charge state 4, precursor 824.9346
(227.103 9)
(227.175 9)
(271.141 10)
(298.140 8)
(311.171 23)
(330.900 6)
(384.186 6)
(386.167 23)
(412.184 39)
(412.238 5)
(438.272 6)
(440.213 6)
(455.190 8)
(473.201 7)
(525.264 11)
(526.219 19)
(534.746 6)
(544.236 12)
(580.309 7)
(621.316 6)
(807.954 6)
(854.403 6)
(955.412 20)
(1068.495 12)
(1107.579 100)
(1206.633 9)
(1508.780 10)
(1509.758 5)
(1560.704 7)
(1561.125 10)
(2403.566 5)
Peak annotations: 438.27 (y3+), 1107.58 (y9+), 1508.78 (y13+), 271.14 (b3+), 386.17 (b4+), 473.20 (b5+), 544.24 (b6+), 955.41 (b10+), 1068.50 (b11+), 455.19 (b5-H2O+), 227.10 (internal PE), 227.18 (internal LL), 298.14 (internal APE), 311.17 (internal NPV), 412.18 (internal PEAN), 525.26 (internal PEANL)
Sequence: [Carbamidomethyl]-AAADSAPEANLLIIANPVNSTVPIC[Carbamidomethyl]AEVYKK
ID confidence: 40%

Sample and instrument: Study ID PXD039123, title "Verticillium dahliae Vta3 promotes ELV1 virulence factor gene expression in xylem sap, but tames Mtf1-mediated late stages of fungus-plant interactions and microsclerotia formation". Source species: Verticillium dahliae JR2. Conditions of this sample: strain: JR2; material: mycelium; medium: potato dextrose medium; time: 5 days growth; extract: GFP-Trap pull-down eluate. Proteins were cut into peptides with trypsin. Note that the instrument was Q Exactive HF. These are deconvoluted peaks, so an ion of higher charge, the precursor included, can appear at its 1+ m/z.